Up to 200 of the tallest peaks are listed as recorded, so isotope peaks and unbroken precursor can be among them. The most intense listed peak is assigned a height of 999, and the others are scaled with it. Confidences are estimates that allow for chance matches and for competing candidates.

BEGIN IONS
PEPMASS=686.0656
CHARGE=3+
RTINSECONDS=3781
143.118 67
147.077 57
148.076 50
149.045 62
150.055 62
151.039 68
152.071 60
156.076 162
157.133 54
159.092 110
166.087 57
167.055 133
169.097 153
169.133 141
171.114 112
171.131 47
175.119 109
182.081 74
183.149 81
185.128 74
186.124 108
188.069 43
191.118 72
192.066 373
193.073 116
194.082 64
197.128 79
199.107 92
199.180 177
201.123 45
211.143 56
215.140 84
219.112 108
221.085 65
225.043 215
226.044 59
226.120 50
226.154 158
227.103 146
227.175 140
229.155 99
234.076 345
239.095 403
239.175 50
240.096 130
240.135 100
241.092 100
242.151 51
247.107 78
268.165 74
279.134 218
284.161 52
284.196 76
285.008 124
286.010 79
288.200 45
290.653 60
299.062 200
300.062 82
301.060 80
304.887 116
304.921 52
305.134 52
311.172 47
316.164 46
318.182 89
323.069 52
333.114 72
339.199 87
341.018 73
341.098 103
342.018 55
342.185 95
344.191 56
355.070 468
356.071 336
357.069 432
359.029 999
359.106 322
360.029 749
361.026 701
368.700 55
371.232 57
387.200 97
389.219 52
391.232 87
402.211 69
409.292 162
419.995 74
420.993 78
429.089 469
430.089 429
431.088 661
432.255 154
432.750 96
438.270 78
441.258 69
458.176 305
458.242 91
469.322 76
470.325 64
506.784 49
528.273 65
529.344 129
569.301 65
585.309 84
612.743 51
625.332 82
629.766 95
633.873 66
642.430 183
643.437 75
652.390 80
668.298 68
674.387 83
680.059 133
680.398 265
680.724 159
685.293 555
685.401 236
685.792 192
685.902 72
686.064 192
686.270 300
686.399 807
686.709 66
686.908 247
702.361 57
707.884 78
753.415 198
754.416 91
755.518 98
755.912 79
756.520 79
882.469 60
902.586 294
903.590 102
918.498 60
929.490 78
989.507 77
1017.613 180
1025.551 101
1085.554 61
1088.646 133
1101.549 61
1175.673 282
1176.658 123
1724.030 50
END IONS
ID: QGRWPKKSADFLLQLLR
Certainty: secure
PTMs: none
Molecular formula: C95H154N28O23
Precursor mass error: +0.4 ppm
Share of listed intensity explained: 17%
Cleavages seen: 13 of 16
Source protein: Large ribosomal subunit protein uL22 (HERILL_LOCUS9976, A0A7R8YVW1)
Residues: 80-96
Organism: Hermetia illucens
Fragment matches: imm. W 159.09, y1 175.12, y2 288.20, b3 342.19, b6-NH3^2 368.70, b7-H2O^2 432.26, b7-NH3^2 432.75, b7^2 441.26, b4 528.27, y4 529.34, b10-NH3^2 569.30, b5 625.33, y5 642.43, y5 13C 643.44, y11^2 652.39, precursor-H2O^3 680.06, precursor-NH3^3 680.40, precursor^3 686.06, b12^2 707.88, b6 753.42, b6 13C 754.42, y6 755.52, b13-NH3^2 755.91, y6 13C 756.52, y7 902.59, y7 13C 903.59, y8 1017.61, y9 1088.65, y10 1175.67

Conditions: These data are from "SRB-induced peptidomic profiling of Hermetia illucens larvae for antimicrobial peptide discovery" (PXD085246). The sample analysed here came from Hermetia illucens. Conditions of this sample: material: whole larvae; time: fifth-instar larvae, 24 h after challenge; treatment: untreated control; extract: 8 M urea lysate, ultrafiltration filtrate (peptides). Enzyme: none (no digestion step). For these measurements the instrument was Q Exactive HF-X and fragmentation was done by HCD.